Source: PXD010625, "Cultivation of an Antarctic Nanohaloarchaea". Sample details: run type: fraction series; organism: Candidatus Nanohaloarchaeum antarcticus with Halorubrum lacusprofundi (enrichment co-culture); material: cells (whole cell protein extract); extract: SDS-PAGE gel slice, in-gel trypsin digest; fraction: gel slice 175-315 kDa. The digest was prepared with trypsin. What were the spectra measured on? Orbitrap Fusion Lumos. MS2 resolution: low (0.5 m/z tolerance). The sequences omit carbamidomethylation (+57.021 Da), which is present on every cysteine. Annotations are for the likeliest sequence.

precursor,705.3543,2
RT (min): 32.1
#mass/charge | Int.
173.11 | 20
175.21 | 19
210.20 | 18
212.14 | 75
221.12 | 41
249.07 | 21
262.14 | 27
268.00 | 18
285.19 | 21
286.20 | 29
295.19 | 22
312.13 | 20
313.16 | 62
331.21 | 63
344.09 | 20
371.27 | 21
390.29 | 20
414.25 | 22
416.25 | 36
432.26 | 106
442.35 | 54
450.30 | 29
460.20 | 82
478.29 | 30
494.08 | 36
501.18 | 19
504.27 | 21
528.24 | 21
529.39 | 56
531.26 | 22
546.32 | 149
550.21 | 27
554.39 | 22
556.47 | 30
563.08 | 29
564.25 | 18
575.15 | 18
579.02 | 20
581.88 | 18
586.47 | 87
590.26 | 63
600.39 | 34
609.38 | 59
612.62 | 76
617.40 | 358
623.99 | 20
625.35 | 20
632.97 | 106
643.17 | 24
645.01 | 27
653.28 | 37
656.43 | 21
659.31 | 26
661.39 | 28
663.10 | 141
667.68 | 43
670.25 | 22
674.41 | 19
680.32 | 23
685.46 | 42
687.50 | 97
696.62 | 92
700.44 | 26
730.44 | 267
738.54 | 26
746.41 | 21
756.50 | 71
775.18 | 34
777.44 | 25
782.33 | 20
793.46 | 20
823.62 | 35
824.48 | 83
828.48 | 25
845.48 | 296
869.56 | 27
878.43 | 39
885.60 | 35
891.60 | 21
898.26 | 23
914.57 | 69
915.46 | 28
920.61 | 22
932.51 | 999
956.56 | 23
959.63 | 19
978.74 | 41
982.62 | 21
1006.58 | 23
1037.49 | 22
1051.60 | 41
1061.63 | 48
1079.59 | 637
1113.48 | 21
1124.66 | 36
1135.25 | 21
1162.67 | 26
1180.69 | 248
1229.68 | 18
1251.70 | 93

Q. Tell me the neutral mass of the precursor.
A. Evaluating 2 × (m/z − 1.00728) gives 1408.694 Da.

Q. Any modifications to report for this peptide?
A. Nope.

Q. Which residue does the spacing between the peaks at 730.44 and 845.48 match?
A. Measured gap 115.04 versus residue mass 115.03: a match to aspartate (D).

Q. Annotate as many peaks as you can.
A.
175.21,y1
262.14,y2
432.26,y4
546.32,y5
617.40,y6
730.44,y7
845.48,y8
932.51,y9
1079.59,y10
1180.69,y11
1251.70,y12
331.21,b4
478.29,b5
680.32,b7
793.46,b8
529.39,y5-17
600.39,y6-17
828.48,y8-17
914.57,y9-18
1061.63,y10-18
1162.67,y11-18
212.14,b3-18
313.16,b4-18
460.20,b5-18
450.30,a5
696.62,parent-18(2+)

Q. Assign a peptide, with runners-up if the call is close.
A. GTATFSDIANGISR (99%)

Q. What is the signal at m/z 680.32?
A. The identity of the m/z 680.32 peak is b7: the first 7 residues (GTATFSD), charge 1+.

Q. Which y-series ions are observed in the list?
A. y1, y2, y4, y5, y6, y7, y8, y9, y10, y11 and y12.